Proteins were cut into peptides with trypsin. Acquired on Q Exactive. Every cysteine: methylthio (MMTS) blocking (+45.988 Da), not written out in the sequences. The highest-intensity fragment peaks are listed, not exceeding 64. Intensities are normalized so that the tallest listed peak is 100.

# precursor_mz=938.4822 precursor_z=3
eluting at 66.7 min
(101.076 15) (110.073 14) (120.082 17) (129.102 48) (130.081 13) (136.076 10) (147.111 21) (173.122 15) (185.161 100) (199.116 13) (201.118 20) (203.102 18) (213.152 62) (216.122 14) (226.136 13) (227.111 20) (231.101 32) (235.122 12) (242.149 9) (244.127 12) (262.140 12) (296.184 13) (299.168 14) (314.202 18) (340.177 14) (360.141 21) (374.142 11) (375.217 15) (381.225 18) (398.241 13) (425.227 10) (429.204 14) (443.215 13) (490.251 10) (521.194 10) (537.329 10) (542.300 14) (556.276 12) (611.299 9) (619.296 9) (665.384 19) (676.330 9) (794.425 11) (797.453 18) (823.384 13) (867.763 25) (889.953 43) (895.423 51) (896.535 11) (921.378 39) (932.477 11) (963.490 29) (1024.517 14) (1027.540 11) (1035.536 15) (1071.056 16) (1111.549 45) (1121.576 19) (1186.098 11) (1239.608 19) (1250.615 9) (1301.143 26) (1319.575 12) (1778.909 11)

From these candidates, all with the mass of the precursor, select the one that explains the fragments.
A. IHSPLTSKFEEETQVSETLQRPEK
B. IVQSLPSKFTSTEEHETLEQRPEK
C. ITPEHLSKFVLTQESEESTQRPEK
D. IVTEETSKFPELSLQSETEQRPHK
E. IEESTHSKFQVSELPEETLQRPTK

Which one? D, IVTEETSKFPELSLQSETEQRPHK.

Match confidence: 99%
Labelled peaks: imm. H = 110.073, imm. F = 120.082, y1-18 = 129.102, y1 = 147.111, internal LQ = 242.149, internal TEE = 360.141, y3 = 381.225, y4 = 537.329, y9^2 = 556.276, y10-18^2 = 611.299, y5 = 665.384, y6 = 794.425, y22^3 = 867.763, y15^2 = 889.953, prec-18^3 = 932.477, y16^2 = 963.490, y8 = 1024.517, y17^2 = 1027.540, b9 = 1035.536, y18^2 = 1071.056, y9 = 1111.549, y19^2 = 1121.576, y20^2 = 1186.098, y10 = 1239.608, y21^2 = 1250.615, y22^2 = 1301.143, y15 = 1778.909